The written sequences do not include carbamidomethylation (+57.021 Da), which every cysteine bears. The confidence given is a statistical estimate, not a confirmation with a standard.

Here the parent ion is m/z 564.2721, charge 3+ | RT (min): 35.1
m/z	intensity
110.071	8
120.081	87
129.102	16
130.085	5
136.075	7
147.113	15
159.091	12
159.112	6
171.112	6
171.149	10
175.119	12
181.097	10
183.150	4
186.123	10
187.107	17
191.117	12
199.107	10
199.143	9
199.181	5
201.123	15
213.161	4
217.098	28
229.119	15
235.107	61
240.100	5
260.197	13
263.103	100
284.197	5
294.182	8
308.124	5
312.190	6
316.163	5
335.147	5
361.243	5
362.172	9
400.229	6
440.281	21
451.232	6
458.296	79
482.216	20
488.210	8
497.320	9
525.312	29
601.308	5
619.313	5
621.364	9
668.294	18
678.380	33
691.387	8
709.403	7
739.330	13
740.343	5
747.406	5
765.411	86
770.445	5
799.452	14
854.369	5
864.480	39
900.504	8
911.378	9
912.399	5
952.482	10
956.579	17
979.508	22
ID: SRPLAPSAGDAWFCR, almost certain, 99%
Modifications: only the fixed ones
Molecular formula: C74H111N23O21S
Monoisotopic mass: 1689.8046 Da
Error: -6.0 ppm
Measured neutral mass: 1689.794 Da
Residues whose order the peaks leave open: S1-A5, P6-S7, G9-D10
Labelled peaks:
110.071	8	none
120.081	87	immonium F
129.102	16	none
130.085	5	none
136.075	7	none
147.113	15	none
159.091	12	immonium W
159.112	6	none
171.112	6	none
171.149	10	none
175.119	12	y1
181.097	10	none
183.150	4	none
186.123	10	none
187.107	17	none
191.117	12	none
199.107	10	none
199.143	9	none
199.181	5	none
201.123	15	none
213.161	4	none
217.098	28	none
229.119	15	none
235.107	61	none
240.100	5	none
260.197	13	none
263.103	100	none
284.197	5	none
294.182	8	none
308.124	5	none
312.190	6	none
316.163	5	none
335.147	5	y2
361.243	5	none
362.172	9	none
400.229	6	none
440.281	21	none
451.232	6	none
458.296	79	none
482.216	20	y3
488.210	8	none
497.320	9	a5
525.312	29	b5
601.308	5	none
619.313	5	none
621.364	9	none
668.294	18	y4
678.380	33	none
691.387	8	b7-H2O
709.403	7	b7
739.330	13	y5
740.343	5	none
747.406	5	none
765.411	86	none
770.445	5	none
799.452	14	none
854.369	5	none
864.480	39	none
900.504	8	none
911.378	9	y7
912.399	5	none
952.482	10	b10
956.579	17	none
979.508	22	none
Another precursor seems to contribute: FDVSGYPTIK, charge 2, m/z 563.79; its peaks: y1 147.113, y2 260.197, b2 263.103, y3 361.243, b3 362.172, y4 458.296, y6 678.380, y7 765.411, y8 864.480, y9 979.508

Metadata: Source species: Bos taurus. Sample conditions: strain: Holstein; material: rumen epithelium. Digestion of the proteins employed trypsin. Acquired on Q Exactive HF with HCD.